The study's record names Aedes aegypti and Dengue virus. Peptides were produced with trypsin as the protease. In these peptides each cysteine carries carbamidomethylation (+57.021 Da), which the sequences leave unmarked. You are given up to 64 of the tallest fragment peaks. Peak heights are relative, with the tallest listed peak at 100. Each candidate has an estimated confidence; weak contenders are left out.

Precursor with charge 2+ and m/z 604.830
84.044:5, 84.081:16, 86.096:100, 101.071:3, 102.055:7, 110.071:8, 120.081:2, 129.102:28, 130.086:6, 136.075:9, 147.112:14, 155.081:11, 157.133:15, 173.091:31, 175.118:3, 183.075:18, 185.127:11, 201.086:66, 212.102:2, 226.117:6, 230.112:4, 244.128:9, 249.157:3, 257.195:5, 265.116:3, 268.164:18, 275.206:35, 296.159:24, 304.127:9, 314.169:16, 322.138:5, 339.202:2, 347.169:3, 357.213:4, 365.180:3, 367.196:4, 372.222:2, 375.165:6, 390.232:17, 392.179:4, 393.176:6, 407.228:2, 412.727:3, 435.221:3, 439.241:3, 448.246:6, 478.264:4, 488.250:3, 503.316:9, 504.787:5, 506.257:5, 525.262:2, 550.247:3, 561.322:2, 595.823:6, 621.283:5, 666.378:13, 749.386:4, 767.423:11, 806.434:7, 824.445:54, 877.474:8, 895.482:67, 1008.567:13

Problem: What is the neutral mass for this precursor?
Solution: Result 1207.645 Da; calc: (m/z − 1.00728) × 2.

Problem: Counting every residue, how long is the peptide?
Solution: 11 residues.

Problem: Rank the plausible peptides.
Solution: EAIAGTYIDKK (confident, 99%)

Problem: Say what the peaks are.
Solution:
147.11: y1+
275.21: y2+
390.23: y3+
503.32: y4+
666.38: y5+
767.42: y6+
824.45: y7+
412.73: y7++
895.48: y8+
448.25: y8++
1008.57: y9+
504.79: y9++
201.09: b2+
314.17: b3+
129.10: y1-H2O+
130.09: y1-NH3+
257.20: y2-H2O+
372.22: y3-H2O+
806.43: y7-H2O+
877.47: y8-H2O+
439.24: y8-H2O++
183.08: b2-H2O+
296.16: b3-H2O+
367.20: b4-H2O+
525.26: b6-H2O+
102.06: a1+
173.09: a2+
595.82: p-H2O++
157.13: internal AI-CO
185.13: internal AI
212.10: internal AGT-H2O
230.11: internal AGT
244.13: internal DK
265.12: internal TY
304.13: internal GTY-H2O
322.14: internal GTY
357.21: internal IDK
392.18: internal YID
393.18: internal AGTY
435.22: internal GTYI
84.04: immonium E-H2O
84.08: immonium K-NH3
86.10: immonium L/I
136.08: immonium Y

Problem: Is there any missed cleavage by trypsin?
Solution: 1: after K10.

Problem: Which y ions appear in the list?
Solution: y1, y2, y3, y4, y5, y6, y7, y8 and y9.

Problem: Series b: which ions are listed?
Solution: b2 and b3.